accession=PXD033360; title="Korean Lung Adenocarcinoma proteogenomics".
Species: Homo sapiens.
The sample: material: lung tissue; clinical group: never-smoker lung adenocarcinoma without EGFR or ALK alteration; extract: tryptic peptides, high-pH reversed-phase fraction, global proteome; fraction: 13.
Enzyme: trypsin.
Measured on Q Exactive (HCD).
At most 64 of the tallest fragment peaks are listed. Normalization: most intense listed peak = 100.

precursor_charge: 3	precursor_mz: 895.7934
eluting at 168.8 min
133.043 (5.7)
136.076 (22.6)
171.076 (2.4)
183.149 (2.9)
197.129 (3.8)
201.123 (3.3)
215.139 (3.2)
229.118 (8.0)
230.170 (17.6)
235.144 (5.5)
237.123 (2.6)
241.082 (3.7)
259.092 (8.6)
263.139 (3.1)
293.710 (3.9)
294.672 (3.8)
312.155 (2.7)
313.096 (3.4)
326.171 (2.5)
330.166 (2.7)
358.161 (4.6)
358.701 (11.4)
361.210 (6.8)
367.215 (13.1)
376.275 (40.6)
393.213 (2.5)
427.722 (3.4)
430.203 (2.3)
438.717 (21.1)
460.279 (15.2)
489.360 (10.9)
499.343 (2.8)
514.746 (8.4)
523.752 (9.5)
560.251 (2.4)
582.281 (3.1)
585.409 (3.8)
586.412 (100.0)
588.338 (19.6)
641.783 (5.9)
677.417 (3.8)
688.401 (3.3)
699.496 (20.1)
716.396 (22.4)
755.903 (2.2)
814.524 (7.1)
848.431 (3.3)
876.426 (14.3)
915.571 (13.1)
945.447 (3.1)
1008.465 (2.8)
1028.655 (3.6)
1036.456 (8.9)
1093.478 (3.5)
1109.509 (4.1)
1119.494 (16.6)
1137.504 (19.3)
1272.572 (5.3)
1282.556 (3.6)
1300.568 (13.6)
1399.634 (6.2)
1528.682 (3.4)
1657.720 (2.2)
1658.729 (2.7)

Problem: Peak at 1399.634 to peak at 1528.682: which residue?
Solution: For a gap of 129.048, the match is glutamate (E), with residue mass 129.043.

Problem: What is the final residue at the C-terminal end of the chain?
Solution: Lysine (K)

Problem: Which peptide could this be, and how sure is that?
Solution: (tmt)-MVQQC(cam)C(cam)TYVEEITDLPIK(tmt)
Assignment confidence: 99%
Not ruled out: none found

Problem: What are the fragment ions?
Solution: {"y3": 586.412, "y1": 376.275, "Imm-Y": 136.076, "b4": 716.396, "y4": 699.496, "b3": 588.338, "b7": 1137.504, "intact tag": 230.170, "b7-H2O": 1119.494, "b2": 460.279, "b5": 876.426, "b8": 1300.568, "y6": 915.571, "y2": 489.360, "b6": 1036.456, "int. EE": 259.092, "int. VE": 229.118, "y5": 814.524, "b1": 361.210, "b9": 1399.634, "Imm-C(cam)": 133.043, "int. YV-CO": 235.144, "a8": 1272.572, "int. VEE": 358.161, "a7": 1109.509, "y3++": 293.710, "int. IT-H2O": 197.129, "int. EE-H2O": 241.082, "y7": 1028.655, "b8-H2O": 1282.556, "b10": 1528.682, "int. VE-CO": 201.123, "a4": 688.401, "a5": 848.431, "int. IT": 215.139, "int. YV": 263.139, "a6": 1008.465, "int. ITD-H2O": 312.155, "b11 isotope": 1658.729, "int. ITD": 330.166, "int. DLP": 326.171, "b11": 1657.720}

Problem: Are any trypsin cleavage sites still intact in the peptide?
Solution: No missed sites.

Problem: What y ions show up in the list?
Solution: y1, y2, y3, y4, y5, y6 and y7.

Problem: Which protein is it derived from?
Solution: 26S proteasome non-ATPase regulatory subunit 12 (PSMD12, O00232), residues 104 to 121.

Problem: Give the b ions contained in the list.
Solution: b1, b2, b3, b4, b5, b6, b7, b8, b9, b10 and b11.